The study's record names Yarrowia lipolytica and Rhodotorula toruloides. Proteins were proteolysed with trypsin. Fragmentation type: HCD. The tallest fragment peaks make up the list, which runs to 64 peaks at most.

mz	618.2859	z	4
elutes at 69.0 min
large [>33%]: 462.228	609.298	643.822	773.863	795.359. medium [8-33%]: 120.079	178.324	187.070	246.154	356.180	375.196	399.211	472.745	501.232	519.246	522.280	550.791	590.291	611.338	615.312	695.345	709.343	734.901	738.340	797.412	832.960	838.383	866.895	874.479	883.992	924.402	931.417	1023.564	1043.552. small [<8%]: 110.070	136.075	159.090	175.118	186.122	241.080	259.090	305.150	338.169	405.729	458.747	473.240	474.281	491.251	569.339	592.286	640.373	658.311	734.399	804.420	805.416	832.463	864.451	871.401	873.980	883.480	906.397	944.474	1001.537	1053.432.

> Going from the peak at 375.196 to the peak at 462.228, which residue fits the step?
The difference is 87.032, which corresponds to serine (S), residue mass 87.032.

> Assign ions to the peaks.
175.118 y1; 246.154 y2; 375.196 y3; 462.228 y4; 609.298 y5; 305.150 y5++; 738.340 y6; 795.359 y7; 924.402 y8; 474.281 b4; 611.338 b5; 797.412 b6; 399.211 b6++; 472.745 b7++; 1043.552 b8; 522.280 b8++; 550.791 b9++; 615.312 b10++; 643.822 b11++; 709.343 b12++; 773.863 b13++; 838.383 b14++; 866.895 b15++; 931.417 b16++; 906.397 y8-H2O; 187.070 internal-GE; 241.080 internal-EE-H2O; 259.090 internal-EE; 110.070 H immonium; 120.079 F immonium; 159.090 W immonium

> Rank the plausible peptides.
RAFVHWFVGEGMEEGEFSEAR - firm, 99%
Probable co-eluting peptide: DRVVVATSSSLLHTPVTLANETR, charge 4, m/z 617.34; its peaks: 519.246 y4; 569.339 b5; 590.291 y5; 640.373 b6; 804.420 y7